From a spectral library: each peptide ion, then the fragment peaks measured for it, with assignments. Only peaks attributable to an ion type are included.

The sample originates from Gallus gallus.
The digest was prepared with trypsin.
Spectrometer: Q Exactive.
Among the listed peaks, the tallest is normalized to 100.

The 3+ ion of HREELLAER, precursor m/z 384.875
```
175.118;100% (y(1))
110.072;71% (immonium H)
276.630;69% (b(4)++)
375.197;67% (y(3))
488.280;47% (y(4))
102.055;28% (immonium E)
665.339;25% (b(5))
333.176;21% (b(5)++)
212.110;20% (b(3)++)
158.089;18% (y(1)-NH3)
112.086;17% (immonium R-NH3)
304.162;12% (y(2))
601.361;9% (y(5))
535.235;7% (b(4)-NH3)
358.170;6% (y(3)-NH3)
294.169;5% (b(2))
389.714;5% (b(6)++)
```
Confidence: very strong, 99%

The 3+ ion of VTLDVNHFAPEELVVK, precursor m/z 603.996
```
173.129;100% (y(3)++)
201.124;58% (b(2))
246.181;51% (y(2))
147.113;50% (y(1))
813.468;48% (y(7))
805.433;46% (y(14)++)
120.081;42% (immonium F)
884.508;41% (y(8))
1031.578;41% (y(9))
855.956;41% (y(15)++)
110.073;39% (immonium H)
748.890;33% (y(13)++)
130.084;25% (y(1)-NH3)
356.143;21% (int(PEE))
469.228;19% (int(PEEL))
584.821;18% (y(10)++)
330.167;15% (int(TLD))
345.250;13% (y(3))
691.380;12% (y(12)++)
641.844;12% (y(11)++)
407.239;11% (y(7)++)
252.108;11% (int(NH))
229.118;8% (int(LD))
847.447;8% (y(15)-NH3++)
466.204;8% (int(DVNH))
740.376;7% (y(13)-NH3++)
102.054;7% (immonium E)
296.197;6% (b(3)-H2O)
285.135;6% (int(HF))
224.116;6% (int(NH-CO))
399.177;5% (int(NHF))
351.178;4% (int(VNH))
498.247;4% (int(VNHF))
```
Confidence: very strong, 99%

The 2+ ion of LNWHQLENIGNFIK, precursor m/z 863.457
```
110.072;100% (immonium H)
120.081;76% (immonium F)
159.091;75% (immonium W)
147.112;73% (y(1))
1175.641;72% (y(10))
656.855;67% (y(11)++)
1047.589;63% (y(9))
679.332;51% (b(5))
228.134;50% (b(2))
578.323;48% (y(5))
1035.500;39% (b(8))
1158.621;38% (y(10)-NH3)
1312.703;37% (y(11))
324.148;37% (int(WH))
551.274;36% (b(4))
934.498;36% (y(8))
523.278;33% (a(4))
749.894;33% (y(12)++)
260.196;32% (y(2))
1148.582;31% (b(9))
921.460;29% (b(7))
854.943;26% (p-NH3++)
805.457;26% (y(7))
741.388;26% (y(12)-NH3++)
1319.650;25% (b(11))
266.125;24% (int(HQ))
792.419;23% (b(6))
407.265;22% (y(3))
1466.708;22% (b(12))
734.364;17% (b(12)++ isotope)
651.322;15% (b(11)-H2O++)
603.304;15% (b(10)++)
414.214;15% (b(3))
691.414;15% (y(6))
452.206;14% (int(WHQ))
733.868;14% (b(12)++)
319.138;14% (int(GNF))
1205.594;13% (b(10))
521.308;13% (y(4))
172.072;12% (int(GN))
594.786;10% (b(10)-NH3++)
660.330;9% (b(11)++)
102.055;9% (immonium E)
648.345;9% (y(11)-NH3++)
662.305;8% (b(5)-NH3)
1018.479;7% (b(8)-NH3)
574.793;7% (b(9)++)
285.156;7% (int(NIG))
357.177;7% (int(LEN))
301.129;6% (int(NW))
101.071;5% (immonium Q)
```
Confidence: very strong, 99%

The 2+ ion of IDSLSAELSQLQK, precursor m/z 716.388
```
1003.541;100% (y(9))
229.117;54% (b(2))
316.150;52% (b(3))
258.145;49% (y(2)-NH3)
916.508;47% (y(8))
298.140;44% (b(3)-H2O)
147.114;41% (y(1))
201.120;35% (a(2))
603.348;32% (y(5))
1203.660;23% (y(11))
1318.685;17% (y(12))
388.256;15% (y(3))
1116.621;13% (y(10))
411.218;9% (b(4)-H2O)
516.321;9% (y(4))
```
Confidence: very strong, 99%